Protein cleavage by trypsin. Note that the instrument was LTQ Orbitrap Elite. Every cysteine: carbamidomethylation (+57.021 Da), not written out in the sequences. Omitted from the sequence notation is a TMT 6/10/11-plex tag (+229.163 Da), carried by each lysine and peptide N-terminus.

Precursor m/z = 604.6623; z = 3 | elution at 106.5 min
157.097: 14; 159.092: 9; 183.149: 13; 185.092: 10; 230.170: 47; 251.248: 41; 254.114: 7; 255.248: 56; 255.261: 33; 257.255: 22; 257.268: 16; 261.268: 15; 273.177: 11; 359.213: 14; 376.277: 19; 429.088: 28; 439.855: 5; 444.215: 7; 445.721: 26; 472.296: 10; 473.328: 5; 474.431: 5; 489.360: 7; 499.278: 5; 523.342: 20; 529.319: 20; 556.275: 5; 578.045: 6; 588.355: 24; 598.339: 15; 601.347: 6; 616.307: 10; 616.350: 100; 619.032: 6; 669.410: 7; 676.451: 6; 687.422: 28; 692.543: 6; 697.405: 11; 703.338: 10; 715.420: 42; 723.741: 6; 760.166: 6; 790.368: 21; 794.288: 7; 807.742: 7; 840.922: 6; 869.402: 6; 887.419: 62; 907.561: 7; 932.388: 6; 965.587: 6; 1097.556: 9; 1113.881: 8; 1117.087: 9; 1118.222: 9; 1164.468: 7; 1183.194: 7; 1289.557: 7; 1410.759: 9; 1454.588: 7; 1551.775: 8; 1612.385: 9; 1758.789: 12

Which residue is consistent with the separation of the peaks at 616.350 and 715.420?
The observed gap, 99.070, agrees with the residue mass of valine (V), 99.068.

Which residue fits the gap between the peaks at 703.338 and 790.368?
The residue mass of serine (S) is 87.032, which matches the gap of 87.030.

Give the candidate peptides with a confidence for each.
ELGSVPLPSSPSEQR
Estimated confidence: very high
Other candidates: n/a

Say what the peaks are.
230.17 (whole tag), 359.21 (b1), 444.22 (y8(2+)), 472.30 (b2), 529.32 (b3), 588.36 (a4), 598.34 (b4-H2O), 616.31 (y5), 616.35 (b4), 687.42 (a5), 697.41 (b5-H2O), 703.34 (y6), 715.42 (b5), 790.37 (y7), 869.40 (y8-H2O), 887.42 (y8), 1097.56 (y10)

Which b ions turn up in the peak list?
b1, b2, b3, b4 and b5.

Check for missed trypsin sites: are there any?
Missed sites: 0.